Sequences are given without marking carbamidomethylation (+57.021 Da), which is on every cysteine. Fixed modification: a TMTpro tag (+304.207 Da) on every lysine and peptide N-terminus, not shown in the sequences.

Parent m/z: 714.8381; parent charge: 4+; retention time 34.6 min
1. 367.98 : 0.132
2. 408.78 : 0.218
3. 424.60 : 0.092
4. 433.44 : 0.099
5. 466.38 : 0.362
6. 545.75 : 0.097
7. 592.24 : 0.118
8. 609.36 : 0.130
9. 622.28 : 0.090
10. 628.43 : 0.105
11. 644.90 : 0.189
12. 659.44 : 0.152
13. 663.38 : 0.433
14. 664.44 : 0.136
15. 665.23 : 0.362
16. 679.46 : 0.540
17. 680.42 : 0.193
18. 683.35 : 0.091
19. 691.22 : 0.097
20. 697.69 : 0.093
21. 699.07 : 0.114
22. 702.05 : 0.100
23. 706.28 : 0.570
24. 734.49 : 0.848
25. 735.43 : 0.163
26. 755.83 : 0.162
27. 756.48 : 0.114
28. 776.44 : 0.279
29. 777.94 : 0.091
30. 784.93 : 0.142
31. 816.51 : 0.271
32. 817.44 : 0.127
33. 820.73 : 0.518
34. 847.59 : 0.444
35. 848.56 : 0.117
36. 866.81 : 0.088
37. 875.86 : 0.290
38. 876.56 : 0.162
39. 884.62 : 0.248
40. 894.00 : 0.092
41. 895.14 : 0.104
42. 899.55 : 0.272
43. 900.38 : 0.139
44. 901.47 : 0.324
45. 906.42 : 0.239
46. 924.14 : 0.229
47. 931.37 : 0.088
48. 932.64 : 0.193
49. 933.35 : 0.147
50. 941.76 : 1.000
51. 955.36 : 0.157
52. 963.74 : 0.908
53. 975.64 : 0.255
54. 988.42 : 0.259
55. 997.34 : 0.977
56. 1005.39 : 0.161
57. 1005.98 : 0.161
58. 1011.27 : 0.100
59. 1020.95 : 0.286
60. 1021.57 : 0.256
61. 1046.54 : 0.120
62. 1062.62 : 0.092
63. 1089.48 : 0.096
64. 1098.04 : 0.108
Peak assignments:
b1	433.44
y8^2+	466.38
y5	592.24
b3	663.38
b3 isotope	664.44
y6	679.46
y6 isotope	680.42
b4	734.49
b4 isotope	735.43
y13^2+	784.93
y7	816.51
y7 isotope	817.44
y14^2+	820.73
b5	847.59
b5 isotope	848.56
y15^2+	884.62
y8	931.37
y16^2+	941.76
b14^2+	963.74
b6	975.64
y9	1046.54
ID: QTEALQNQAQHQEDDHSQMGTR
Estimated probability: 0.99
Calculated mass: 2855.3177 Da; Backbone bonds with an ion: 13 of 21; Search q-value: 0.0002; Order taken from the database: T2-E3, Q10-E13, Q18-R22

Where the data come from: Taxon: Mus musculus. Recorded for this sample: material: retina; mixed conditions: nine mouse strains at 4, 12 and 18 months, both sexes, plus pooled carrier channel. enzyme=trypsin. These are CID spectra acquired on Orbitrap Eclipse. Fragment masses are of low resolution, good to about 0.5 m/z.